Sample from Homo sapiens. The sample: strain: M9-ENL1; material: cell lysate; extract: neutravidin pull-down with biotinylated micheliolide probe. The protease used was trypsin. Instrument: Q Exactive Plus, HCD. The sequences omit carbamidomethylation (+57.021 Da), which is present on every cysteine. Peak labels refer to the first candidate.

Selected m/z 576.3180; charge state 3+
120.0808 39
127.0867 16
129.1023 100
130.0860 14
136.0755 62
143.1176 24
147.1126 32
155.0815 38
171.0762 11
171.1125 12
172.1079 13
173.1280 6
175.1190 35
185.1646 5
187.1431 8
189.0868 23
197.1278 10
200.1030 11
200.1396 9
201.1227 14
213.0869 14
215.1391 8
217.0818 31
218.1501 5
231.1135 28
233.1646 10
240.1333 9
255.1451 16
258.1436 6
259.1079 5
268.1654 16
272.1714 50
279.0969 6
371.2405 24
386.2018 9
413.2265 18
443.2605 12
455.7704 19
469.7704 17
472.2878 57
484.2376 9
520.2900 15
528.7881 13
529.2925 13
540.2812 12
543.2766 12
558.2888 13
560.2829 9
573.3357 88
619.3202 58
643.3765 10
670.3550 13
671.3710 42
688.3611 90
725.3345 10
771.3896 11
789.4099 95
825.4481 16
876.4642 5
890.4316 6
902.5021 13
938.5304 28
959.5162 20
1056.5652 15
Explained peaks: 175.1190 is y1 +R | 272.1714 is y2 +P | 371.2405 is y3 +V | 472.2878 is y4 +T | 573.3357 is y5 +T | 688.3611 is y6 +D | 789.4099 is y7 +T | 902.5021 is y8 +L | 959.5162 is y9 +G | 1056.5652 is y10 +P | 528.7881 is y10(2+) | 443.2605 is b4 | 558.2888 is b5 +D | 671.3710 is b6 +I | 825.4481 is b8 +PG | 413.2265 is b8(2+) | 938.5304 is b9 +L | 469.7704 is b9(2+) | 520.2900 is b10(2+) +T | 255.1451 is y2-NH3 | 670.3550 is y6-H2O | 386.2018 is y7-H2O(2+) | 540.2812 is b5-H2O | 619.3202 is b12-H2O(2+) | 643.3765 is a6 | 127.0867 is int(PG-CO) | 143.1176 is int(GL-CO) | 155.0815 is int(PG) | 171.1125 is int(GL) | 173.1280 is int(TV-CO) | 187.1431 is int(LT-CO) | 189.0868 is int(TD-CO) | 197.1278 is int(VP) | 201.1227 is int(TV) | 215.1391 is int(LT) | 217.0818 is int(TD) | 240.1333 is int(EK-H2O) | 258.1436 is int(EK) | 268.1654 is int(IPG) | 484.2376 is int(PGLTD) | 529.2925 is y10(2+) 13C
Call: KGEKDIPGLTDTTVPR
Est. probability: 0.99
Modifications: none
Elemental formula: C74H127N21O26
Calculated mass: 1725.9261 Da
Mass error: +3.5 ppm
Bond coverage: 12 of 15
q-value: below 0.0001
Observed mass: 1725.932 Da